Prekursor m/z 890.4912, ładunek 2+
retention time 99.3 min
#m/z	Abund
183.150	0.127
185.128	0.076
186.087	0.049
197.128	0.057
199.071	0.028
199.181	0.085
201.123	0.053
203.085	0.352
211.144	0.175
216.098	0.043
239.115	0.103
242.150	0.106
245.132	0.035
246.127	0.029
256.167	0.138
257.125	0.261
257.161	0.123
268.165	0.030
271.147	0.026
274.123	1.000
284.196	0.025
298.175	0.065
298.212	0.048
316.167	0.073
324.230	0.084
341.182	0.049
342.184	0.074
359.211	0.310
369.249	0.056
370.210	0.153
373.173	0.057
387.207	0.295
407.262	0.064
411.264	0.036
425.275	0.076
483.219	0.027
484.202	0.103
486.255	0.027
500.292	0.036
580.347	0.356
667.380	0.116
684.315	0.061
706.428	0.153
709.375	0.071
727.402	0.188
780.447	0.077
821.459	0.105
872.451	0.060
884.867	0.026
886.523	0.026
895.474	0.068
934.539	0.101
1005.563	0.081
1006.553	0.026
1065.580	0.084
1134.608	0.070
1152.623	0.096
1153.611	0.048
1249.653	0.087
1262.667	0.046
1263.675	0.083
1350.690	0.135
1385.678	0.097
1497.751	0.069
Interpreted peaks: 183.15 (PI-CO internal), 185.13 (AL internal), 201.12 (LS internal), 203.09 (b(2)), 211.14 (PI internal), 216.10 (QS internal), 239.12 (y(2)-H2O), 242.15 (IQ internal), 246.13 (a(3)), 256.17 (AAL internal), 257.13 (y(2)), 274.12 (b(3)), 298.18 (LSP internal), 298.21 (ALI internal), 324.23 (PII internal), 359.21 (a(4)), 369.25 (AALI internal), 370.21 (y(3)), 373.17 (SGLD internal), 387.21 (b(4)), 411.26 (LSPI internal), 425.28 (PIIT internal), 500.29 (b(5)), 580.35 (y(5)), 667.38 (y(6)), 1134.61 (y(11)-H2O), 1152.62 (y(11)), 1262.67 (y(12)-H2O)
Call: MAALIQSGLDLSPIITH
Chance of being right: 99%
Modifications: none | Chemical formula: C79H134N20O24S | Share of listed intensity explained: 63% | Cleavages seen: 9 of 16 | Residues the ladder does not order: M1-A2, S7-L11, P13-I14, T16-H17

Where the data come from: The sample: organism: Escherichia coli prey with Bdellovibrio bacteriovorus predator; strain: B. bacteriovorus HD100 Δbd0875 on E. coli S17-1; material: empty bdelloplasts enriched by Percoll gradient; genotype: predator deletion of bd0875 (MIDAS adhesin). Digestion of the proteins employed trypsin. Fragment spectra were generated by HCD and measured on Q Exactive.